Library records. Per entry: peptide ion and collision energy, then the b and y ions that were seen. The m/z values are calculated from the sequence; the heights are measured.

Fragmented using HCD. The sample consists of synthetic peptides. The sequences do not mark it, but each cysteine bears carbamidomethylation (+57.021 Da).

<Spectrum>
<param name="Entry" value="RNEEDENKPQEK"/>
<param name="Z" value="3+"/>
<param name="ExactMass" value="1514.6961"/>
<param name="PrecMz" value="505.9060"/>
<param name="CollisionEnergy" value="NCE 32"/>
<mz>501.267 644.263 773.306 887.349 400.194 147.113 529.237 276.155 372.206 629.362 743.405 685.303 436.727 315.184 494.241 271.151 1015.444 251.137</mz>
<intensity>10000 6875 3206 2864 2141 1863 1730 1285 1249 1223 1158 612 593 574 513 498 487 398</intensity>
<ion>"y4" "b5" "b6" "b7" "b3" "y1" "b4" "y2" "y6 2+" "y5" "y6" "b11 2+" "y7 2+" "y5 2+" "y8 2+" "b2" "b8" "y4 2+"</ion>
</Spectrum>

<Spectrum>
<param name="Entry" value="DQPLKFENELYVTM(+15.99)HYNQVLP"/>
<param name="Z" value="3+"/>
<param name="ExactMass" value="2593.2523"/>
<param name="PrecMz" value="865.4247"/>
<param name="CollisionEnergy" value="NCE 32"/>
<mz>116.071 244.093 229.155 1012.975 858.436 1069.996 1134.026 729.393 341.146 551.264 1101.521 1214.605 454.230 931.443 607.806</mz>
<intensity>10000 3857 3135 1816 1300 1117 1090 982 927 882 839 515 515 494 422</intensity>
<ion>"y1" "b2" "y2" "b16 2+" "b7" "b17 2+" "b18 2+" "b6" "b3" "b9 2+" "b9" "b10" "b4" "b15 2+" "b10 2+"</ion>
</Spectrum>

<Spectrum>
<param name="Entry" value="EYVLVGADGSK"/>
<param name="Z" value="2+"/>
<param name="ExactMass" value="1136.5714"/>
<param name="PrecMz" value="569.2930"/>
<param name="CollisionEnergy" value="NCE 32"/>
<mz>534.252 633.320 746.404 293.113 845.473 392.182 291.166 406.193 477.230 505.266 234.145 147.113 373.706 1008.536 317.164 604.334</mz>
<intensity>10000 7017 5991 4514 3174 2085 2017 927 608 432 320 249 111 104 96 30</intensity>
<ion>"y6" "y7" "y8" "b2" "y9" "b3" "y3" "y4" "y5" "b4" "y2" "y1" "y8 2+" "y10" "y7 2+" "b5"</ion>
</Spectrum>

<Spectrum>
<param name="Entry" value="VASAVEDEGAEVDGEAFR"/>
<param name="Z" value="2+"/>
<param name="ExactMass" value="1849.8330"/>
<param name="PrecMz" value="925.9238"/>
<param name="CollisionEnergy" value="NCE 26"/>
<mz>1050.485 1423.597 1294.555 694.315 922.427 329.182 428.250 793.384 579.289 1179.528 993.464 393.224 1522.666 840.871 258.145 801.362 672.320 557.293 1058.464 929.421 322.187 171.113 175.119 858.384 1157.532 761.836 712.302 876.390 1272.559 797.355 522.267 1458.623 1593.703 1680.735</mz>
<intensity>10000 9277 6758 5928 5776 5645 4719 4370 3738 3384 3003 2432 2429 2219 2153 2151 2013 1852 1626 1570 1552 1260 1068 987 909 894 884 568 566 450 443 429 381 327</intensity>
<ion>"y10" "y13" "y12" "y6" "y8" "b4" "b5" "y7" "y5" "y11" "y9" "y3" "y14" "y16 2+" "b3" "b8" "b7" "b6" "b11" "b10" "y2" "b2" "y1" "b9" "b12" "y14 2+" "y13 2+" "y17 2+" "b13" "y15 2+" "y4" "b15" "y15" "y16"</ion>
</Spectrum>

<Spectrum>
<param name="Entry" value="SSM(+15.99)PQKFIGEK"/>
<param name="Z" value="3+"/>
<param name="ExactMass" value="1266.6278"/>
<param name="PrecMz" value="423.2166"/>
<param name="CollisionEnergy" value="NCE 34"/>
<mz>333.177 473.771 593.329 147.113 446.261 721.424 946.536 849.483 175.071 276.155 547.289 322.107 590.805 425.245 822.381 361.216</mz>
<intensity>10000 9766 6992 6826 6143 6089 5625 2800 2622 1199 1091 994 597 436 400 250</intensity>
<ion>"y3" "y8 2+" "y5" "y1" "y4" "y6" "y8" "y7" "b2" "y2" "y9 2+" "b3" "y10 2+" "y7 2+" "b7" "y6 2+"</ion>
</Spectrum>

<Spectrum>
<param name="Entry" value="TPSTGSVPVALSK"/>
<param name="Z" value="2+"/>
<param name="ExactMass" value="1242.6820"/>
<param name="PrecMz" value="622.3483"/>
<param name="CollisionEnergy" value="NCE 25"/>
<mz>571.824 614.387 857.509 199.108 1045.589 234.145 958.557 387.187 630.309 286.140 800.488 713.456 418.266 347.229 523.298 444.209 147.113 1010.552 531.241 897.468 826.430 479.782 1097.584 1142.642 517.334 307.697 429.258 357.231 727.362</mz>
<intensity>10000 6431 4243 4219 3420 2783 1986 1676 1522 1405 1335 1048 955 883 881 629 622 526 443 420 312 148 146 103 102 54 32 28 19</intensity>
<ion>"y12 2+" "y6" "y9" "b2" "y11" "y2" "y10" "b4" "b7" "b3" "y8" "y7" "y4" "y3" "y11 2+" "b5" "y1" "b11" "b6" "b10" "b9" "y10 2+" "b12" "y12" "y5" "y6 2+" "y9 2+" "y7 2+" "b8"</ion>
</Spectrum>

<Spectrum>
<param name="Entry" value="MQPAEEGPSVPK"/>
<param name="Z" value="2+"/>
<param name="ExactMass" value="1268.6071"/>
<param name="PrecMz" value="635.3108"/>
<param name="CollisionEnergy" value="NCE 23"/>
<mz>1010.515 505.761 260.106 244.166 584.340 1026.456 842.425 569.791 713.383 913.463 428.196 557.239 686.281 527.319 343.234 357.159</mz>
<intensity>10000 8955 7227 931 399 378 309 298 273 237 109 108 107 88 65 63</intensity>
<ion>"y10" "y10 2+" "b2" "y2" "y6" "b10" "y8" "y11 2+" "y7" "y9" "b4" "b5" "b6" "y5" "y3" "b3"</ion>
</Spectrum>